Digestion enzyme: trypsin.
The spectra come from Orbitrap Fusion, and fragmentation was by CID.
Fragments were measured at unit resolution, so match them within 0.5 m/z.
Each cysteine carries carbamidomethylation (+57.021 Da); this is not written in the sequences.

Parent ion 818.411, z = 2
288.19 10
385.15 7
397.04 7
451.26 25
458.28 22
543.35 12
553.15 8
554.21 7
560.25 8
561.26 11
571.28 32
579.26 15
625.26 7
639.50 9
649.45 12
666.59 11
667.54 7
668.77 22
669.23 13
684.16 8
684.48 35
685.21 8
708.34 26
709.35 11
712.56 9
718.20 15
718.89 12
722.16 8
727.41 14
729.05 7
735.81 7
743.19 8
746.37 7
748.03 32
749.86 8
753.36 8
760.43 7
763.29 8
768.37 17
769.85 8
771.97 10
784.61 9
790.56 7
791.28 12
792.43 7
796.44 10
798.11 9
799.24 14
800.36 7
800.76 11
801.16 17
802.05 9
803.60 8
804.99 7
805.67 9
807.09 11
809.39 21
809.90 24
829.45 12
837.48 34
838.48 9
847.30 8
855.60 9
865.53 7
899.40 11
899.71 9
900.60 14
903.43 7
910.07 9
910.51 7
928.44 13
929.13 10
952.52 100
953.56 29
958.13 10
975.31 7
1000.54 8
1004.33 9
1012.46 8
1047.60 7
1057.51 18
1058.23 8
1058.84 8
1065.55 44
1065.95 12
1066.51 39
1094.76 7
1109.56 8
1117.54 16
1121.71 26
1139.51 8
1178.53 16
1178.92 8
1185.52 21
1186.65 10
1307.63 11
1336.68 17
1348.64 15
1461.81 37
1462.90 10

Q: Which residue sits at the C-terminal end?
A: Arginine, R.

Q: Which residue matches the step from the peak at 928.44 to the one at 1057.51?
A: A gap of 129.07 fits glutamate (E), residue mass 129.04.

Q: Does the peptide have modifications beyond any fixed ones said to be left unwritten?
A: No reportable modification.

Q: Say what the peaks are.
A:
- 288.19: y2
- 451.26: y3
- 458.28: b4
- 543.35: a5
- 561.26: y4-H2O
- 571.28: b5
- 579.26: y4
- 684.48: b6
- 708.34: y5
- 709.35: y5 iso1
- 809.39: prec-H2O++
- 837.48: y6
- 838.48: y6 iso1
- 910.51: b8-H2O
- 928.44: b8
- 952.52: y7
- 953.56: y7 iso1
- 1047.60: y8-H2O
- 1057.51: b9
- 1065.55: y8
- 1178.53: y9
- 1185.52: b10
- 1186.65: b10 iso1
- 1307.63: y10
- 1348.64: b11
- 1461.81: b12
- 1462.90: b12 iso1

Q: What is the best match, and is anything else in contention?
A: SLQEILDEEQYLR
Match confidence: very high

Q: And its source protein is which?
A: Vps72/YL1 C-terminal domain-containing protein (AB1Y20_010346, A0AB34K463), residues 88 to 100.

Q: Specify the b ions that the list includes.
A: b4, b5, b6, b8, b9, b10, b11 and b12.

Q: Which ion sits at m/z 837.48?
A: The signal at m/z 837.48 corresponds to y6, namely the last 6 residues (EEQYLR), charge 1+.

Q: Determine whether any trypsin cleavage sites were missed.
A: There are none.